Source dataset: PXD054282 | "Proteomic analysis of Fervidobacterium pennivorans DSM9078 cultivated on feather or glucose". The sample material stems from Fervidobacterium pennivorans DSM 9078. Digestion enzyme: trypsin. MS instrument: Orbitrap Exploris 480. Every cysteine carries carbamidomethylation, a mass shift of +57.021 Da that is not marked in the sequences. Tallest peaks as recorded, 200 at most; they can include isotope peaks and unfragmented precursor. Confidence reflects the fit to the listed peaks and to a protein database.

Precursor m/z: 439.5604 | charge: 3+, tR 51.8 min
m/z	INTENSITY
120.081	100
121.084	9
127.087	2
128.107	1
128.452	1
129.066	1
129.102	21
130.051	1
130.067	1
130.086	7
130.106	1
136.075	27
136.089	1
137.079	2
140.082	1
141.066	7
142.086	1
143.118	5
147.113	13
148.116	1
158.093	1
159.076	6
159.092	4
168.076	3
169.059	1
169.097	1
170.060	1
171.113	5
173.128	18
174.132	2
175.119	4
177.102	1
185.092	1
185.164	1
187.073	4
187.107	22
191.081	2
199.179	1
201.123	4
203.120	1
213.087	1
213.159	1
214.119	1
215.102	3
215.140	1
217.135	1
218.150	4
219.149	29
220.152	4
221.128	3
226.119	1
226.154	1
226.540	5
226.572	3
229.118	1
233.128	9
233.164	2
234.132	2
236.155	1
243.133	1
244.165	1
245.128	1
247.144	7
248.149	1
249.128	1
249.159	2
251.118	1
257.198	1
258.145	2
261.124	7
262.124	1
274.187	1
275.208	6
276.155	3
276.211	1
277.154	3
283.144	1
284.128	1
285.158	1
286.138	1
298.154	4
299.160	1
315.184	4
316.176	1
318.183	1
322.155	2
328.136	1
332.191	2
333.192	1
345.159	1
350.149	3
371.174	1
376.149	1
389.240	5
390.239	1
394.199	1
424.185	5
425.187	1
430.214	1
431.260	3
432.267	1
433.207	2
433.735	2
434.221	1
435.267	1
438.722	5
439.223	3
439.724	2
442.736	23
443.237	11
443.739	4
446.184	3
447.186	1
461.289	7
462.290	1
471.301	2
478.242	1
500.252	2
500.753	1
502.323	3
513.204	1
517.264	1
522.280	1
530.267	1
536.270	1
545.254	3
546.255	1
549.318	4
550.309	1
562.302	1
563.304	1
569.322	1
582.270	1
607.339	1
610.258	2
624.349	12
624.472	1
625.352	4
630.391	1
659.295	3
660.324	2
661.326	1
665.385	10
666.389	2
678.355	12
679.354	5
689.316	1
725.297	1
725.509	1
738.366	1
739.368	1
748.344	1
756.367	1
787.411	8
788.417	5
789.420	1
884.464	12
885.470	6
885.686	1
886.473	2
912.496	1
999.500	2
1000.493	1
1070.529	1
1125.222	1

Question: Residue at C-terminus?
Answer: Lysine, symbol K.

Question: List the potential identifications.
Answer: FVAN(+0.98)PYYWKK
Conf.: 0.99

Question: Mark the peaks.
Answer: 120.081 is imm. F; 121.084 is imm. F 13C; 129.102 is y1-H2O; 130.086 is y1-NH3; 136.075 is imm. Y; 137.079 is imm. Y 13C; 143.118 is int(VA-CO); 147.113 is y1; 148.116 is y1 13C; 159.076 is int(AN(+0.98)-CO); 159.092 is imm. W; 171.113 is int(VA); 185.092 is int(N(+0.98)P-CO); 187.073 is int(AN(+0.98)); 213.087 is int(N(+0.98)P); 219.149 is a2; 220.152 is a2 13C; 233.128 is int(PY-CO); 234.132 is int(PY-CO) 13C; 247.144 is b2; 248.149 is b2 13C; 257.198 is y2-H2O; 261.124 is int(PY); 262.124 is int(PY) 13C; 275.208 is y2; 276.211 is y2 13C; 286.138 is int(VAN(+0.98)); 318.183 is b3; 322.155 is int(YW-CO); 350.149 is int(YW); 376.149 is int(N(+0.98)PY); 424.185 is int(PYY); 425.187 is int(PYY) 13C; 433.207 is b4; 434.221 is y6-NH3^2; 442.736 is y6^2; 443.237 is y6^2 13C; 443.739 is y6^2 13C2; 447.186 is int(AN(+0.98)PY); 461.289 is y3; 462.290 is y3 13C; 478.242 is int(YWK); 500.252 is y7^2; 500.753 is y7^2 13C; 624.349 is y4; 625.352 is y4 13C; 787.411 is y5; 788.417 is y5 13C; 789.420 is y5 13C2; 884.464 is y6; 885.470 is y6 13C; 886.473 is y6 13C2; 999.500 is y7; 1070.529 is y8

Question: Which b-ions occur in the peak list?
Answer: b2, b3 and b4.

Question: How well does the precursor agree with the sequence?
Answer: That is an error of -0.6 ppm, since the calculated m/z is 439.5606.